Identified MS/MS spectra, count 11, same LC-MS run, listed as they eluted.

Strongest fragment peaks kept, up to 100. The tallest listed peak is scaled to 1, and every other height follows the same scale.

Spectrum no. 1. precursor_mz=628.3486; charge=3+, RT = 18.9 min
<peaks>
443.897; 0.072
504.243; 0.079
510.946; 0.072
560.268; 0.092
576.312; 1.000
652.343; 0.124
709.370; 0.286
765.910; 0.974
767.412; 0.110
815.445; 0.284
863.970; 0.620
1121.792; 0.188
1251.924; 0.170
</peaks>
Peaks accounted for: 576.312 y15+++, 652.343 y11++, 709.370 y12++, 765.910 y13++, 815.445 y14++, 863.970 y15++
Match: GVPVLNKSNMRGDQLVR (probable)

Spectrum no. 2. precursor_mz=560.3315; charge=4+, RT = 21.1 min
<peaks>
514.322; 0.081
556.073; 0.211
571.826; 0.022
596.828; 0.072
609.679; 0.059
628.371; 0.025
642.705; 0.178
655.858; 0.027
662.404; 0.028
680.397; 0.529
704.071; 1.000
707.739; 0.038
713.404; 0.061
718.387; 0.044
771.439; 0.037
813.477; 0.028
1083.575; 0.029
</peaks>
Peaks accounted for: 514.322 y9++, 556.073 precursor-NH3++++, 571.826 y10++, 609.679 y16+++, 628.371 y11++, 642.705 y17+++, 680.397 y18+++, 704.071 y19+++, 713.404 y6-NH3, 771.439 y14++
Match: KAIVERASQLDVVVTNRLAR (probable)

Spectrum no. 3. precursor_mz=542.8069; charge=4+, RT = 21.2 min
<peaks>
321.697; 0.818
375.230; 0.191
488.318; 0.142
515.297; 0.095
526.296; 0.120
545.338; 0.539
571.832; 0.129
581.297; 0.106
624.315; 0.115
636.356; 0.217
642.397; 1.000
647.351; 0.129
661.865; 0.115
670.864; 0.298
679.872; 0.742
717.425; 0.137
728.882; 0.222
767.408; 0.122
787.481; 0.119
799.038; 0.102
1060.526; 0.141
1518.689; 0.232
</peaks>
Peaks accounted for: 321.697 y6++, 375.230 y3, 488.318 y4, 515.297 b10++, 526.296 b6-H2O, 545.338 y5, 571.832 b11++, 636.356 b12++, 642.397 y6, 670.864 b13-H2O++, 679.872 b13++
Match: GKISASESRLIESPAPGIISR (probable)

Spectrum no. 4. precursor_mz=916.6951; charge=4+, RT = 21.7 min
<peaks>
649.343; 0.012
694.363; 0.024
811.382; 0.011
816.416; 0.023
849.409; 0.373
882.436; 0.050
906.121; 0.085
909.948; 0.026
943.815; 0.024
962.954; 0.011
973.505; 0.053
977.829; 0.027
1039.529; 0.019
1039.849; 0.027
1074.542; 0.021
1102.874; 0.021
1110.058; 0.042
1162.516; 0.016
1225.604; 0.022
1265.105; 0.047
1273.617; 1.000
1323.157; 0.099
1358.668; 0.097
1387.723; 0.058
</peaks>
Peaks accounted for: 649.343 y18+++, 694.363 y13++, 816.416 y15++, 849.409 y24+++, 882.436 y25+++, 906.121 y26+++, 943.815 y27+++, 973.505 y18++, 1039.529 y30+++, 1074.542 y20++, 1110.058 y21++, 1265.105 y24-NH3++, 1273.617 y24++, 1323.157 y25++, 1358.668 y26++, 1387.723 y13
Match: GSGASSTGETLAVPTEASDKSVEDATPSAEATSRLQR (probable)

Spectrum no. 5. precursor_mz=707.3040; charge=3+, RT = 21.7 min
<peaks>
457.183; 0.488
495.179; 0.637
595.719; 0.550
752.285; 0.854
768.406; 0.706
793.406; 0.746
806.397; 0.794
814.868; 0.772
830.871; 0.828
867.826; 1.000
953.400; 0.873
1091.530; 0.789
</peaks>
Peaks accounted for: 495.179 y3, 595.719 y9++, 752.285 y5, 867.826 y13++
Match: SKGLFSFYEDGHQEC[Carbamidomethyl]C[Carbamidomethyl]R (probable)

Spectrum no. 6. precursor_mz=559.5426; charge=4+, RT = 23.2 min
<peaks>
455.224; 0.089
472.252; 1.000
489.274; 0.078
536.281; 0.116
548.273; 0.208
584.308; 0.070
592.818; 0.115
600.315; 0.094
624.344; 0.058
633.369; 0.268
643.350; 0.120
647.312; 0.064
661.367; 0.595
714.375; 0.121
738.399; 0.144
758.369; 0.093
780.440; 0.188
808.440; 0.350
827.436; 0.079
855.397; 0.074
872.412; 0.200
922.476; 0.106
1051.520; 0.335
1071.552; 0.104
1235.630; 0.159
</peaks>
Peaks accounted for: 455.224 y4-NH3, 472.252 y4, 536.281 y10++, 548.273 b4, 584.308 y11-NH3++, 592.818 y11++, 600.315 y5, 633.369 a5, 643.350 b5-H2O, 661.367 b5, 714.375 y13++, 758.369 y7, 780.440 a6, 808.440 b6, 855.397 y8-NH3, 872.412 y8, 922.476 b7, 1051.520 b8, 1071.552 y10, 1235.630 b10
Match: IRDYLFNELAKNTGQPAER (confident)

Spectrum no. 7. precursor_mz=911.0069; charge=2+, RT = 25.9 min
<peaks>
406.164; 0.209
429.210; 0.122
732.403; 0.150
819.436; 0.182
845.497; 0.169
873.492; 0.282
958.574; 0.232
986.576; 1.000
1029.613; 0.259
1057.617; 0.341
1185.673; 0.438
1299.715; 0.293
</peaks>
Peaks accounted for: 845.497 a7, 873.492 b7, 986.576 b8, 1029.613 a9, 1057.617 b9, 1185.673 b10, 1299.715 b11
Match: FVQRTQLIAQNYQVI (probable)

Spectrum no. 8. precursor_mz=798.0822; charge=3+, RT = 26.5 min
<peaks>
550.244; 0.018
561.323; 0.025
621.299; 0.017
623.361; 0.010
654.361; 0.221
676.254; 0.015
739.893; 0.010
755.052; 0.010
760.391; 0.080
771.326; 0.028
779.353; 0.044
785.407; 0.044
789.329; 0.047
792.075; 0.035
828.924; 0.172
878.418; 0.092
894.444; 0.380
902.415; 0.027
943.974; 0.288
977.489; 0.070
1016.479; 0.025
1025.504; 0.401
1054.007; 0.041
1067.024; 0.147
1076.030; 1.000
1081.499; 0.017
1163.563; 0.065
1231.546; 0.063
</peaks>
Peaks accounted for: 561.323 y9++, 623.361 y5, 654.361 y11++, 760.391 y19+++, 785.407 y13++, 792.075 precursor-H2O+++, 828.924 y14++, 894.444 y15++, 943.974 y16++, 1025.504 y17++, 1067.024 y18-H2O++, 1076.030 y18++
Match: LKTYVMSFDGETLQRYATIR (probable)

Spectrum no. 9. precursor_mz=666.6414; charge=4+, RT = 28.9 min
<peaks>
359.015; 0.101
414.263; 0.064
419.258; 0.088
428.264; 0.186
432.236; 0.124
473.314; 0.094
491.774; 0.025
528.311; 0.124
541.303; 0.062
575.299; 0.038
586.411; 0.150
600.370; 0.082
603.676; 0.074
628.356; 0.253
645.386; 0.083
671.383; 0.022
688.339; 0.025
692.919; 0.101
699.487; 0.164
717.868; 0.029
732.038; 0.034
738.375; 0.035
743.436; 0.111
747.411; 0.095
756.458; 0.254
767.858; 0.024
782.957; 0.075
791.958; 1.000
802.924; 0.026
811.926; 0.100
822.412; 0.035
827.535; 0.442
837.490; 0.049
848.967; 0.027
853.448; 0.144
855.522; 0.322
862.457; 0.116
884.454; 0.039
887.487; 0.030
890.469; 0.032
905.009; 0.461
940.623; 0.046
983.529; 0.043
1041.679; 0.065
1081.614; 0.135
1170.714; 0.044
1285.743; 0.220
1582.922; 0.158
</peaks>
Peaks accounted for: 419.258 b7-H2O++, 428.264 b7++, 432.236 b3, 473.314 y4, 528.311 y14+++, 541.303 b9++, 575.299 b15+++, 586.411 y5, 603.676 y16+++, 628.356 b5, 692.919 y12++, 699.487 y6, 743.436 y13++, 747.411 b13++, 756.458 b6, 782.957 y14-H2O++, 791.958 y14++, 802.924 b14-H2O++, 811.926 b14++, 827.535 y7, 853.448 b15-H2O++, 855.522 b7, 862.457 b15++, 905.009 y16++, 940.623 y8, 1041.679 y9, 1081.614 b9, 1170.714 y10, 1285.743 y11, 1582.922 y14
Match: RFQPVKVPEPTVDETIQILKGLR (probable)

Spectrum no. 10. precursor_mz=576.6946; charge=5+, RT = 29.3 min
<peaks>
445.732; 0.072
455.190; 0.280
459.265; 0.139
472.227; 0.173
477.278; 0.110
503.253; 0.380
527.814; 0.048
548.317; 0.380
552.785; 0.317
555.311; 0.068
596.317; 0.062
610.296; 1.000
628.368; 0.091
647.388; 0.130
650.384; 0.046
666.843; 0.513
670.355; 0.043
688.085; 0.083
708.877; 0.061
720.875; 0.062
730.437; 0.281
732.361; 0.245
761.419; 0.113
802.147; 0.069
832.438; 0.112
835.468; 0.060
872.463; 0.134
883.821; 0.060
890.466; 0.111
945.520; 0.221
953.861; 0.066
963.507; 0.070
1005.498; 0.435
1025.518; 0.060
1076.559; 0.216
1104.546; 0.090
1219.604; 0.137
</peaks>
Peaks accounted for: 445.732 y8++, 459.265 y4-H2O, 472.227 b4, 477.278 y4, 503.253 y9++, 548.317 y5, 552.785 y10++, 610.296 y11++, 647.388 y6, 666.843 y12++, 708.877 b12++, 732.361 y13++, 761.419 y7, 872.463 y8-H2O, 890.466 y8, 1005.498 y9, 1104.546 y10, 1219.604 y11
Match: WGLDPKEKAMFLMIDVDENVAKSSR (probable)

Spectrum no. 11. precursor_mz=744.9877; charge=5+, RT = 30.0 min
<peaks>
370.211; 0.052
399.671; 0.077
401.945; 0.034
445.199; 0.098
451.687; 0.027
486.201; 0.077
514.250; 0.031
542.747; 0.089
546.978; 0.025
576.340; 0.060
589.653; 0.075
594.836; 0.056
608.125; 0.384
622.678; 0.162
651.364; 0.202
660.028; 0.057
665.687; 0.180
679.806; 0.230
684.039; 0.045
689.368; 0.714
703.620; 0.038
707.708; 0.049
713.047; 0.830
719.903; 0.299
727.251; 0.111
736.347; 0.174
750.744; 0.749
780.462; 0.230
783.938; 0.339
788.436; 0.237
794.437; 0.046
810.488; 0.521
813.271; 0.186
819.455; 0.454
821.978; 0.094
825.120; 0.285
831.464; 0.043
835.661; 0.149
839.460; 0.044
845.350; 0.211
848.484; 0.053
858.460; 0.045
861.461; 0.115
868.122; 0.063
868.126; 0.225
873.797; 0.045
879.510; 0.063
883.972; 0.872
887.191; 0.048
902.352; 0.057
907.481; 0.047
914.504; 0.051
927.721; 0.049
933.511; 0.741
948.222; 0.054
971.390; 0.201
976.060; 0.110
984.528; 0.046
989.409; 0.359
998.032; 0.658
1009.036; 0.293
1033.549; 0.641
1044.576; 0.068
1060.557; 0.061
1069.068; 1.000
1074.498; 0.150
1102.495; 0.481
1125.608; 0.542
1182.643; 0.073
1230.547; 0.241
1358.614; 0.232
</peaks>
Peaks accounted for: 451.687 b8++, 486.201 b9-H2O++, 542.747 b10-H2O++, 589.653 y16+++, 594.836 y11++, 622.678 y17+++, 665.687 y18+++, 679.806 b12++, 689.368 y19+++, 713.047 y20+++, 719.903 y13++, 736.347 b13++, 750.744 y21+++, 783.938 y14++, 788.436 y22+++, 819.455 y15++, 845.350 b7, 873.797 y24+++, 883.972 y16++, 933.511 y17++, 971.390 b9-H2O, 989.409 b9, 998.032 y18++, 1033.549 y19++, 1060.557 y20-NH3++, 1069.068 y20++, 1074.498 a10, 1102.495 b10, 1125.608 y21++, 1230.547 b11, 1358.614 b12
Match: [Acetyl]-MESNRGQGSIQQLLAAEVEAQHIVNAARTAKMAR (confident)

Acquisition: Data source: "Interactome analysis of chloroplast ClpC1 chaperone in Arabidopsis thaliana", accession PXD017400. Organism: Arabidopsis thaliana. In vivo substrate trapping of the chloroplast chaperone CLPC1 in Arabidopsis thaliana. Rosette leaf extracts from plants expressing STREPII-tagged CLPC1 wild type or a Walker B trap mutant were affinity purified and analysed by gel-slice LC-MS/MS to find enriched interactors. The peptides come from proteins digested with trypsin. Acquisition was done on Q Exactive.